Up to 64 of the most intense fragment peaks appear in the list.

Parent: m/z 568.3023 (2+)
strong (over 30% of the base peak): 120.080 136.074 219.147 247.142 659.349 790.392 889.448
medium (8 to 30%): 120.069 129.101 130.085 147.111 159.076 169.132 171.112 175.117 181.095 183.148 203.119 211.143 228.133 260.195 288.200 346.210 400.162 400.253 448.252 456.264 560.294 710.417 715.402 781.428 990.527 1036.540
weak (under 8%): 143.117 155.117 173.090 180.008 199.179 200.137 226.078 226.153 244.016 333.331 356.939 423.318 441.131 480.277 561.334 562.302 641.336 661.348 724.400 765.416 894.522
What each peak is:
147.111,y1
260.195,y2
448.252,y4
562.302,y5
659.349,y6
790.392,y7
889.448,y8
1036.540,y9
247.142,b2
346.210,b3
129.101,y1-H2O
130.085,y1-NH3
219.147,a2
400.162,internal MPNG
120.080,imm F
ID: VFVMPNGMLK (confident, 99%)
Modifications: none | Chemical formula: C52H86N12O12S2 | Monoisotopic mass: 1134.5930 Da | Share of listed intensity explained: 58% | Cleavages seen: 8 of 9 | Source protein: Proteasome activator complex subunit 3 (PSME3, P61289) | Location: 101-110 | Organism: Homo sapiens | Observed mass: 1134.590 Da | Order not shown by the fragments: G7-M8

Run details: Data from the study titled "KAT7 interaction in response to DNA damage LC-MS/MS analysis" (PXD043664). The sample material stems from Homo sapiens. Conditions of this sample: strain: HCT116; material: cells, KAT7 immunoprecipitate; extract: anti-KAT7 immunoprecipitation. Peptides were generated by digestion with trypsin. The fragmentation method was HCD, and the measurements were made on Orbitrap Exploris 480.